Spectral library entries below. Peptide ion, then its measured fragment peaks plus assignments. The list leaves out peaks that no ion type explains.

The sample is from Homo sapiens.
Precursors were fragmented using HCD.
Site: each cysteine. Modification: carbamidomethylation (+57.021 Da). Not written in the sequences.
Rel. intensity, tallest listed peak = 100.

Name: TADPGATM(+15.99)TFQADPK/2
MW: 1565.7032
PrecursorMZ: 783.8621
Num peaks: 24
129.103 3 y1-H2O
145.098 14 a2
147.112 3 y1
155.082 4 b2-H2O
173.093 14 b2
226.121 5 int(PGA)
226.156 6 y2-H2O
244.166 100 y2
270.109 8 b3-H2O
288.119 13 b3
327.165 3 int(PGAT)
385.174 4 b4
430.227 3 y4
513.234 7 b6
608.309 6 y12-CH4SO++
631.300 8 y12-H2O++
640.305 90 y12++
697.821 16 y13++
705.370 4 y6
806.403 16 y7
953.446 5 y8
1054.491 19 y9
1215.607 6 y12-CH4SO
1279.597 5 y12
P(correct): 99%

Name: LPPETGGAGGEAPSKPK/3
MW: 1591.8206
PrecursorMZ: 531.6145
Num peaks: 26
129.102 73 y1-H2O
130.087 11 y1-NH3
147.113 24 y1
159.076 10 int(TG)
169.097 14 int(AP)
183.149 41 a2
185.092 10 int(PS)
187.071 20 int(GE)
199.108 22 int(PE-CO)
211.144 23 b2
216.134 14 int(SK)
226.155 20 y2-H2O
227.103 29 int(PE)
244.093 11 int(GGE)
244.165 64 y2
278.676 12 y5++
313.187 38 int(PSK)
384.224 7 int(APSK)
425.205 10 int(PPET)
459.291 16 y4
539.243 7 int(PPETGG)
556.345 100 y5
627.384 34 y6
652.333 17 b7
966.452 11 b11
1156.588 18 y13
P(correct): 99%

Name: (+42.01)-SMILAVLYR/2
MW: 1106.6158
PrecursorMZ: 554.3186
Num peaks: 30
136.078 1 imm. Y
158.094 1 y1-NH3
175.121 9 y1
185.130 2 int(LA)
199.183 3 int(IL-CO)
217.139 7 int(MI-CO)
227.178 2 int(IL)
233.098 2 a2
243.082 42 b2-H2O
245.134 3 int(MI)
249.162 1 int(LY-CO)
261.093 28 b2
277.157 1 int(LY)
284.200 4 int(LAV)
321.159 5 y2-NH3
338.186 14 y2
346.183 13 a3
356.168 2 b3-H2O
374.178 42 b3
397.286 1 int(ILAV)
434.244 4 y3-NH3
451.271 15 y3
487.263 16 b4
550.341 29 y4
558.301 11 b5
621.378 76 y5
657.368 2 b6
734.463 100 y6
847.548 17 y7
978.583 1 y8
P(correct): 99%

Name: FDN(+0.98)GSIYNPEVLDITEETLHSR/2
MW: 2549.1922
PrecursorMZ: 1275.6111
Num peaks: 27
120.081 18 imm. F
136.076 10 imm. Y
227.104 11 int(PE)
242.078 14 int(N(+0.98)GS-H2O)
260.089 17 int(N(+0.98)GS)
262.152 19 y2
278.114 14 int(YN)
326.173 11 int(PEV)
373.175 13 int(N(+0.98)GSI)
399.212 19 y3
435.153 13 b4
504.175 22 b5-H2O
522.187 13 b5
554.284 12 int(PEVLD)
613.344 25 y5
617.259 18 b6-H2O
742.388 18 y6
798.332 12 b7
972.479 39 y8
1085.563 54 y9
1200.592 58 y10
1313.675 63 y11
1412.745 24 y12
1413.756 24 y12 13C
1620.830 10 y14-H2O
1638.841 100 y14
1752.886 23 y15
P(correct): 99%